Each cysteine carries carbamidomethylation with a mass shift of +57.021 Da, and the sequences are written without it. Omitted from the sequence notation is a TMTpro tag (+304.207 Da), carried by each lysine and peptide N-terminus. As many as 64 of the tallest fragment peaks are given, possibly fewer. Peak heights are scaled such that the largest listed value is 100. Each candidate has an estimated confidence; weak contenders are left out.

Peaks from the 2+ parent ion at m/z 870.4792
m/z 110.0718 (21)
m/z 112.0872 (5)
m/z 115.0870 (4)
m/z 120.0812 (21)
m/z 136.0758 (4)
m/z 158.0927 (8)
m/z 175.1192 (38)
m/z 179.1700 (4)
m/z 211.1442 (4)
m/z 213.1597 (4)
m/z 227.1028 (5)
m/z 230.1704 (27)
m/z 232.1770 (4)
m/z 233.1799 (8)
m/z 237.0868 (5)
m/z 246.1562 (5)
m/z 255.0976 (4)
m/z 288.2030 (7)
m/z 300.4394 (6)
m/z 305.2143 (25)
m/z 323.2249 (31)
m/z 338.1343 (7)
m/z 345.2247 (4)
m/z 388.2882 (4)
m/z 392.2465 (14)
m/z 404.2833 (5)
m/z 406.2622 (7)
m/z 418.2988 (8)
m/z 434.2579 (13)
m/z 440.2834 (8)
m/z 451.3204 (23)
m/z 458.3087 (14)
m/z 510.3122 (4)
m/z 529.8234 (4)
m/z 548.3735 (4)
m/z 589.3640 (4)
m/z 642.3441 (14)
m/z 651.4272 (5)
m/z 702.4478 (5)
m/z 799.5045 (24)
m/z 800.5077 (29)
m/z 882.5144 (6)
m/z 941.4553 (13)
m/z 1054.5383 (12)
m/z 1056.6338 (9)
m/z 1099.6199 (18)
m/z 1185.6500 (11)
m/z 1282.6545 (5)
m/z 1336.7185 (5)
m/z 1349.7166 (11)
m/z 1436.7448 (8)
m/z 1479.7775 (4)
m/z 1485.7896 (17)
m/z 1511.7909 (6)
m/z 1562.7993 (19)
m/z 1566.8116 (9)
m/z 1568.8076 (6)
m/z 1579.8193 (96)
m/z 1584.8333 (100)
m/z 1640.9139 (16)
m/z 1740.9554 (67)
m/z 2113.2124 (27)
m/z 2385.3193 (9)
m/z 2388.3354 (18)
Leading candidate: SYSPSDLVELVAR
Confidence: 99%
Calculated mass: 1738.9426 Da; Share of listed intensity explained: 21%; Bond coverage: 9 of 12; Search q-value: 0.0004; From protein: Elongator complex protein 3 (ELP3, Q9H9T3); Organism: Homo sapiens; Observed mass: 1738.944 Da
Ions assigned: 175.1192 [y1], 246.1562 [y2], 345.2247 [y3], 458.3087 [y4], 799.5045 [y7], 1185.6500 [y11], 392.2465 [b1], 642.3441 [b3], 941.4553 [b6], 1054.5383 [b7], 1282.6545 [b9], 158.0927 [y1-NH3], 112.0872 [imm. R-NH3], 136.0758 [imm. Y], 305.2143 [whole tag]

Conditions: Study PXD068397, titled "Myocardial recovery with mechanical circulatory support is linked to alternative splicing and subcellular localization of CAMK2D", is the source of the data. The sample was taken from Homo sapiens. Cleavage enzyme: trypsin. Mass spectrometer: Q Exactive HF-X. Fragment peaks have been charge-reduced to 1+ wherever their charge could be determined.